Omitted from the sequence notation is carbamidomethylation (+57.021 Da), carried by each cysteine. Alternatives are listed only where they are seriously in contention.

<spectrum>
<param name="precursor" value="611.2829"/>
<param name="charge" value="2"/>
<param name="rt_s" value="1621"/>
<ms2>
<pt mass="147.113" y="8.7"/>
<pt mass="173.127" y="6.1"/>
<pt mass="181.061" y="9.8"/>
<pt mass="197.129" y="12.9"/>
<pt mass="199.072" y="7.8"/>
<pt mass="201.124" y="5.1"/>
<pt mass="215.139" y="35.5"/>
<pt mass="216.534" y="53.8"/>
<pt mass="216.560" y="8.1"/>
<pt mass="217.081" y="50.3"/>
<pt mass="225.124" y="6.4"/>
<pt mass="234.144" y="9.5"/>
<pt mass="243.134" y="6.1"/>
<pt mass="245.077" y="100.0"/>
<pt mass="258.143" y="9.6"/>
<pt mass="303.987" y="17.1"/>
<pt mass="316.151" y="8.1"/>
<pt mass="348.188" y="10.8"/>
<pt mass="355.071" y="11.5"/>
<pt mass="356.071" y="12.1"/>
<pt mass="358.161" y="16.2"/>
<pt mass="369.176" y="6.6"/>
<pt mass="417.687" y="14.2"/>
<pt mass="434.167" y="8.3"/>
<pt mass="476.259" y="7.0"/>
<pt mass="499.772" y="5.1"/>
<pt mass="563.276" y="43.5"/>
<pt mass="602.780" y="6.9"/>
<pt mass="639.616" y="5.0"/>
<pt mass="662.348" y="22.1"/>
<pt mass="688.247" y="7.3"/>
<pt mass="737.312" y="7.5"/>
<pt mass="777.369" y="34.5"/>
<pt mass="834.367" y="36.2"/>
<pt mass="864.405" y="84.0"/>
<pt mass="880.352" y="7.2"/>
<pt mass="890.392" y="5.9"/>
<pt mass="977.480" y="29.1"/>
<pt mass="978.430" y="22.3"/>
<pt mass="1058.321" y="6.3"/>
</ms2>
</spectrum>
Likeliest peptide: DELSDVSQGGSK
ID confidence: 0.99
Alternative assignments: -
Precursor error: -0.7 ppm
Share of listed intensity explained: 63%
Bond coverage: 8 of 11
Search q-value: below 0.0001
Source protein: C-Jun-amino-terminal kinase-interacting protein 4 (SPAG9, A0A3Q1NAH5)
Location: 248-259
Observed mass: 1220.551 Da
Fragment annotation:
y_1+ 147.113
int. LS-CO 173.127
int. LS 201.124
int. EL-CO 215.139
a_2+ 217.081
int. EL-H2O 225.124
y_2+ 234.144
int. EL 243.134
b_2+ 245.077
int. LSD 316.151
y_4+ 348.188
b_3+ 358.161
y_6+ 563.276
prec-NH3++ 602.780
y_7+ 662.348
y_8+ 777.369
y_9+ 864.405
y_10+ 977.480

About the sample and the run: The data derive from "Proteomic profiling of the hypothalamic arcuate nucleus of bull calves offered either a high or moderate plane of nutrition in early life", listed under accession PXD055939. The sample comes from Bos taurus. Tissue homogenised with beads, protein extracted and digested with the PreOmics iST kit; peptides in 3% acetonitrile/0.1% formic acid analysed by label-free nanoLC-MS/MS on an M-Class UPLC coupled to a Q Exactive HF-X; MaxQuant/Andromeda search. Sample details: material: hypothalamic arcuate nucleus. The proteins were cleaved with trypsin. Acquired with HCD fragmentation.